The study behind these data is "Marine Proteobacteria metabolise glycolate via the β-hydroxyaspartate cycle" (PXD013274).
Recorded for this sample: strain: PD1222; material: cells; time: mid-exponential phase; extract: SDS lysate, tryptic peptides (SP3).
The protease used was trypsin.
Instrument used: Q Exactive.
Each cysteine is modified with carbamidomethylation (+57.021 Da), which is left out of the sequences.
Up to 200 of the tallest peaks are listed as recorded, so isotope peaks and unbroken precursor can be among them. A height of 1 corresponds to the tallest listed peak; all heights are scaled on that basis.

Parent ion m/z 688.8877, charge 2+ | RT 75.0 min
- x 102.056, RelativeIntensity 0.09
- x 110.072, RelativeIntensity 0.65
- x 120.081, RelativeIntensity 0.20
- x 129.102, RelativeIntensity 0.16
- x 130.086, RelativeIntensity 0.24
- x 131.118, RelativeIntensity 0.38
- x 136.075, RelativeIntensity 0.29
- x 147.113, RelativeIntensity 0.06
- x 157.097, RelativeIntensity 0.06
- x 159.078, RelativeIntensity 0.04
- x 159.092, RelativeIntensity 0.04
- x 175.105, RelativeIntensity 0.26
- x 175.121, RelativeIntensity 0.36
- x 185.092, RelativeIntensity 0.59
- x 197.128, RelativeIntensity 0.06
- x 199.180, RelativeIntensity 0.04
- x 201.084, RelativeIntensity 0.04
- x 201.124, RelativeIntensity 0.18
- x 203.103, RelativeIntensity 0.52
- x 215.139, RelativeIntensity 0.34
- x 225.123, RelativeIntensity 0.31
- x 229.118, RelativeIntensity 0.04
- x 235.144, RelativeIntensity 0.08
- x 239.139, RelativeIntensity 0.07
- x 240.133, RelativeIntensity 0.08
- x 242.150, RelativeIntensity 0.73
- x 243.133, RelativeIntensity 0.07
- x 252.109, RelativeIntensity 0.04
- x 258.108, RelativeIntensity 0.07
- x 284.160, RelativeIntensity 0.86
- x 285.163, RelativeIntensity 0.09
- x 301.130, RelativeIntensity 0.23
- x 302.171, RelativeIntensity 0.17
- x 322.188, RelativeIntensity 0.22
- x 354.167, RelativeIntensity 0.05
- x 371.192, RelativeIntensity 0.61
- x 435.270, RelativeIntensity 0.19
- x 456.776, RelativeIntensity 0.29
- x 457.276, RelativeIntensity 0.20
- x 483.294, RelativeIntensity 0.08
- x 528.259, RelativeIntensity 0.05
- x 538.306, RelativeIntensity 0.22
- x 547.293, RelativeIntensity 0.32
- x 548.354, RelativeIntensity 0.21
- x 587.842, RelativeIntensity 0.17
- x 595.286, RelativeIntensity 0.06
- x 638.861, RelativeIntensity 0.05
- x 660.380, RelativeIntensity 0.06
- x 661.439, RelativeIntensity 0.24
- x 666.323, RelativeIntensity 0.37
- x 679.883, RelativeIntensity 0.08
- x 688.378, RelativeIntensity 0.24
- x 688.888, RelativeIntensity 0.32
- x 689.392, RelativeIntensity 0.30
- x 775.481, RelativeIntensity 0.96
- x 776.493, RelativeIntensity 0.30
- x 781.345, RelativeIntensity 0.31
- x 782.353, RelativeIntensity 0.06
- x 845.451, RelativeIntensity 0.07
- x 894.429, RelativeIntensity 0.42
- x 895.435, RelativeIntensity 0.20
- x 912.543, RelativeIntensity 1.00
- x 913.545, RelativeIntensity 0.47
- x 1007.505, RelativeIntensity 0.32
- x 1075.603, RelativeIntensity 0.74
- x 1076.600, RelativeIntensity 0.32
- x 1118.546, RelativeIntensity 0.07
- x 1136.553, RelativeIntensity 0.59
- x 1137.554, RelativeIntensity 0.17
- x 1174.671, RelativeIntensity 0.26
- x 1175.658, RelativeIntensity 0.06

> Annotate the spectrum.
175.121 y1 +R, 322.188 y2 +F, 435.270 y3 +I, 548.354 y4 +L, 661.439 y5 +L, 775.481 y6 +N, 912.543 y7 +H, 456.776 y7 2+, 1075.603 y8 +Y, 538.306 y8 2+, 1174.671 y9 +V, 587.842 y9 2+, 203.103 b2 +TT, 302.171 b3 +V, 185.092 b2-H2O, 284.160 b3-H2O, 175.105 a2, 679.883 precursor-H2O 2+, 688.888 precursor 2+, 201.124 TV internal, 252.109 HN internal, 301.130 YH internal, 528.259 YHNL internal, 110.072 immonium H, 120.081 immonium F, 136.075 immonium Y, 285.163 b3-H2O isotope, 457.276 y7 2+ isotope, 689.392 precursor 2+ isotope, 913.545 y7 isotope, 1076.600 y8 isotope

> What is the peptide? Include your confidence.
TTVYHNLLIFR
How sure: very strong
Likely also present: LQEILDATFGRD (2+), giving 242.150 b2, 371.192 b3, 595.286 y5, 666.323 y6, 781.345 y7, 894.429 y8, 1136.553 y10